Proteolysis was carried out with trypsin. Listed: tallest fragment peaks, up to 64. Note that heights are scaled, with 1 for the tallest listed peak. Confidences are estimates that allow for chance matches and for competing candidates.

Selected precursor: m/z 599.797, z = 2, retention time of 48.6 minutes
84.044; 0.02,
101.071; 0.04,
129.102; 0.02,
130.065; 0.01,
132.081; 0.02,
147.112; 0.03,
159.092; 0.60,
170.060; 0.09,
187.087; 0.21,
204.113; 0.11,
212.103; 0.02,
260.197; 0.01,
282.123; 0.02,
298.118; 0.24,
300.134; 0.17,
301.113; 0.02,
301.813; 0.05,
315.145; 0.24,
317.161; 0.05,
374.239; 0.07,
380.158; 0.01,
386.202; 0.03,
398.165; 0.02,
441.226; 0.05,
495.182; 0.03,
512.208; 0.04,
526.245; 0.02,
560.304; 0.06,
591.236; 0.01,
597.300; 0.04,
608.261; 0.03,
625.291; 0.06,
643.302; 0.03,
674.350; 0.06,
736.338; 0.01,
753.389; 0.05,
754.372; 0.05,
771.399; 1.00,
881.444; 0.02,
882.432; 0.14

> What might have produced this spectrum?
(ac)-AWQPNGENLK
Est. probability: 0.99

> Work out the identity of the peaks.
y1+ +K 147.11
y2+ +L 260.20
y3+ +N 374.24
y5+ +GE 560.30
y6+ +N 674.35
y7+ +P 771.40
y7++ 386.20
b2+ +(ac)-AW 300.13
y1-H2O+ 129.10
y7-H2O+ 753.39
y7-NH3+ 754.37
y8-H2O+ 881.44
y8-NH3+ 882.43
y8-H2O++ 441.23
b2-H2O+ 282.12
int(PN) 212.10
int(NGE) 301.11
int(WQ) 315.15
int(PNGE) 398.17
int(PNGEN) 512.21
int(PNGENL) 625.29
imm. E-H2O 84.04
imm. Q 101.07
imm. W 159.09